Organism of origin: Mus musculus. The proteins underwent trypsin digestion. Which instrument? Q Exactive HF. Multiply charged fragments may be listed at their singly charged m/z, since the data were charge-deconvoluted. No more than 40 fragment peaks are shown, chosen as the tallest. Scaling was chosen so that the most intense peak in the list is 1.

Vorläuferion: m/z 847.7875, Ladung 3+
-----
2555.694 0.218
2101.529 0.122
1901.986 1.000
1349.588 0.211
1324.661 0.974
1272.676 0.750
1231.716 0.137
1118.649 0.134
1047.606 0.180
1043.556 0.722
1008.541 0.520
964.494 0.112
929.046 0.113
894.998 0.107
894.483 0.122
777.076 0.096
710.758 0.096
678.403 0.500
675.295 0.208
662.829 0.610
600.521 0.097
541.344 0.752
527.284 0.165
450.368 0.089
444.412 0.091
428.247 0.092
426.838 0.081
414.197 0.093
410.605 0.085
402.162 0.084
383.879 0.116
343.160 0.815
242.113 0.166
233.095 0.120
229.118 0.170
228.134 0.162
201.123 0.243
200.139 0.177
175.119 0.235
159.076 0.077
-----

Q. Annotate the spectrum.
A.
* 1901.986 = y16
* 343.160 = b3
* 541.344 = y5
* 1043.556 = y18²⁺
* 678.403 = y6
* 201.123 = a2
* 175.119 = y1
* 1047.606 = y9
* 200.139 = int(NL-CO)
* 229.118 = b2
* 527.284 = b5
* 228.134 = int(NL)
* 1231.716 = y11
* 1118.649 = y10
* 414.197 = int(DNLA)

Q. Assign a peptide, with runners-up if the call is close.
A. LDNLAIDTQYYLAQQIHPVVAR - secure